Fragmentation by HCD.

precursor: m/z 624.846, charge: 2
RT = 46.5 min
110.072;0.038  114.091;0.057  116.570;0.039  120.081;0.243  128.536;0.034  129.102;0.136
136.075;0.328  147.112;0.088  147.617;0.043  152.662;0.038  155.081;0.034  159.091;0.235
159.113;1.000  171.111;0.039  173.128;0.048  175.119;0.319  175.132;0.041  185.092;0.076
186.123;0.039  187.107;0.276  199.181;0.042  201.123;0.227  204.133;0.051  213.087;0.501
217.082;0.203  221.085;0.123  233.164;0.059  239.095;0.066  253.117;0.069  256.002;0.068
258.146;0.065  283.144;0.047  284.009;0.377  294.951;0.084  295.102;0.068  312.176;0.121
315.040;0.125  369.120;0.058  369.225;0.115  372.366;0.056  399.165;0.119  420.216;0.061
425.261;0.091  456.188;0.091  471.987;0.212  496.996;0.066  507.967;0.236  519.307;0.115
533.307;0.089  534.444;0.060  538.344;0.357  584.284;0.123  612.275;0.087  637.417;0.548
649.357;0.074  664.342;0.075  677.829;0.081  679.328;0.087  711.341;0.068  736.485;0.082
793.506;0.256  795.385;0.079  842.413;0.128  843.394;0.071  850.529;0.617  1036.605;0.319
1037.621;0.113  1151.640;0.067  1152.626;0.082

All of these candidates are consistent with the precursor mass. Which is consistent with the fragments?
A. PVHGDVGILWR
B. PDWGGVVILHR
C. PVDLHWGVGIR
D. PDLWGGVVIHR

Candidate B, PDWGGVVILHR.

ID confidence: confident, 99%
Peak identities:
175.119 y1 +R
312.176 y2 +H
425.261 y3 +L
538.344 y4 +I
637.417 y5 +V
736.485 y6 +V
793.506 y7 +G
850.529 y8 +G
1036.605 y9 +W
1151.640 y10 +D
213.087 b2 +PD
399.165 b3 +W
456.188 b4 +G
612.275 b6 +GV
711.341 b7 +V
185.092 a2
584.284 a6
110.072 Imm-H
159.091 Imm-W